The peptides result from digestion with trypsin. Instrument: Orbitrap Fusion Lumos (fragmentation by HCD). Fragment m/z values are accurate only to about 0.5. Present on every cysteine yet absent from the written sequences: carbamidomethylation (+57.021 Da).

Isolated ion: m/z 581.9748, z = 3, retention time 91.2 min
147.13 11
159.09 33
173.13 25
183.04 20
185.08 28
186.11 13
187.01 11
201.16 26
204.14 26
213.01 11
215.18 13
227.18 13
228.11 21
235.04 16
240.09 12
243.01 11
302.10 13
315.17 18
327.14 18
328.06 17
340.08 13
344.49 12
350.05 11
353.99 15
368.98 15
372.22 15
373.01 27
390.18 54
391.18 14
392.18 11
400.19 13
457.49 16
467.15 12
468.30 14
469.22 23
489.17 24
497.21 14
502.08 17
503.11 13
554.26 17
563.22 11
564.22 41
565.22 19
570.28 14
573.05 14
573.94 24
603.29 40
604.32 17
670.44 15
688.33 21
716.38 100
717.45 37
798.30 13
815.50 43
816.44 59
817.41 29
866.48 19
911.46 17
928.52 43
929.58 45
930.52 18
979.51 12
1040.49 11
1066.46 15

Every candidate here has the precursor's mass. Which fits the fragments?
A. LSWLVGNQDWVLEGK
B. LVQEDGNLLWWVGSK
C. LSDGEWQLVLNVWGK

Choice C, LSDGEWQLVLNVWGK.

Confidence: confident
Peak labels: 147.13 = y_1, 159.09 = W immonium, 173.13 = a_2, 201.16 = b_2, 204.14 = y_2, 372.22 = y_3-H2O, 390.18 = y_3, 391.18 = y_3 M+1, 489.17 = y_4, 603.29 = y_5, 604.32 = y_5 M+1, 688.33 = b_6, 716.38 = y_6, 717.45 = y_6 M+1, 798.30 = b_7-H2O, 815.50 = y_7, 928.52 = y_8